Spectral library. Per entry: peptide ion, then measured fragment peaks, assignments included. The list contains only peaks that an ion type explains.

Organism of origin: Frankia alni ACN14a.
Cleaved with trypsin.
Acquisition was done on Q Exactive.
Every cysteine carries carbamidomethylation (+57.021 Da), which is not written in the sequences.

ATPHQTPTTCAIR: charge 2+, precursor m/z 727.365
235.119=100.0 [internal PH]
1047.526=95.5 [y9]
818.420=86.5 [y7]
919.468=81.3 [y8]
641.321=60.5 [y11++]
592.794=35.5 [y10++]
363.177=31.8 [internal PHQ]
718.359=25.5 [parent-H2O++]
632.812=22.1 [y11-NH3++]
207.124=20.9 [internal PH-CO]
632.315=19.4 [y11-H2O++]
175.119=16.0 [y1]
1030.507=15.1 [y9-NH3]
583.790=12.1 [y10-H2O++]
1029.517=7.2 [y9-H2O]
389.195=6.5 [b4-H2O]
464.225=6.3 [internal TPHQ]
618.300=5.8 [b6-H2O]
266.125=5.4 [internal HQ]
110.071=4.9 [imm(H)]
407.204=4.7 [b4]
636.312=4.4 [b6]
252.135=4.4 [b3-H2O]
Match confidence: very strong, 99%

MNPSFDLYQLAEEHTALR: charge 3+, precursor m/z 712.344
926.469=100.0 [y8]
1040.556=68.1 [y9 iso1]
1039.553=59.9 [y9]
246.091=53.9 [b2]
447.187=53.1 [internal PSFD]
1168.614=50.7 [y10 iso1]
175.119=47.8 [y1]
855.428=45.5 [y7]
1167.615=39.3 [y10]
726.391=37.6 [y6]
597.348=35.9 [y5]
229.064=34.9 [b2-NH3]
1330.676=29.2 [y11]
460.291=27.3 [y4]
350.134=23.5 [internal SFD]
722.378=19.4 [y12++]
575.800=18.4 [y10-NH3++]
1150.594=18.0 [y10-NH3]
359.240=14.8 [y3]
218.095=11.9 [a2]
376.186=11.7 [internal FDL]
405.214=11.4 [internal LYQ]
299.176=10.5 [y5++]
909.453=10.1 [y8-NH3]
853.430=10.1 [y14++]
665.838=9.8 [y11++]
888.442=9.7 [y15-NH3++]
908.455=9.5 [y8-H2O]
288.204=9.3 [y2]
463.737=8.9 [y8++]
575.311=8.8 [y10-H2O++]
Match confidence: very strong, 99%

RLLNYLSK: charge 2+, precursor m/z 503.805
86.097=100.0 [imm(L/I)]
136.076=70.9 [imm(Y)]
660.383=50.8 [b5]
234.145=48.8 [y2]
129.103=42.8 [y1-H2O]
147.113=41.8 [y1]
497.320=36.0 [b4]
773.468=25.0 [b6]
84.081=23.4 [imm(K-NH3)]
130.086=21.3 [y1-NH3]
745.475=18.4 [a6]
632.387=17.9 [a5]
216.134=15.4 [y2-H2O]
860.497=10.6 [b7]
173.128=10.1 [internal LS-CO]
112.087=8.1 [imm(R-NH3)]
201.122=6.5 [internal LS]
832.507=6.5 [a7]
495.301=6.4 [parent-H2O++ iso1]
494.802=6.1 [parent-H2O++]
101.108=4.8 [imm(K)]
842.489=3.4 [b7-H2O]
643.358=3.1 [b5-NH3]
87.056=2.9 [imm(N)]
270.192=2.5 [b2]
129.113=2.2 [a1]
383.277=1.6 [b3]
Match confidence: very strong, 99%